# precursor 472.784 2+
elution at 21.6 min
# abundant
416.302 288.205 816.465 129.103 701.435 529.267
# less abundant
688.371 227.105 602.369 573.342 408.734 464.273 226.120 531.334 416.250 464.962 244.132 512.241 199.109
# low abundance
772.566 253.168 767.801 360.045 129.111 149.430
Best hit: KDVADIRK
Est. probability: 0.99
Calculated monoisotopic mass: 943.5451 Da | Protein: tRNA wybutosine-synthesizing protein 5 (TYW5, A2RUC4) | Residues: 116-123 | Precursor neutral mass: 943.553 Da | Stretches of unproven order: I6-K8
Peak identities:
m/z 416.302: y3
m/z 816.465: y7
m/z 129.103: y1-H2O
m/z 701.435: y6
m/z 529.267: b5
m/z 227.105: b2-NH3
m/z 602.369: y5
m/z 408.734: y7++
m/z 464.273: precursor-NH3++
m/z 226.120: b2-H2O
m/z 531.334: y4
m/z 244.132: b2
m/z 512.241: b5-NH3
m/z 199.109: b4-NH3++

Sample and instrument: The biological material was derived from Homo sapiens. Proteolytic enzyme: trypsin. Peptide fragmentation: HCD.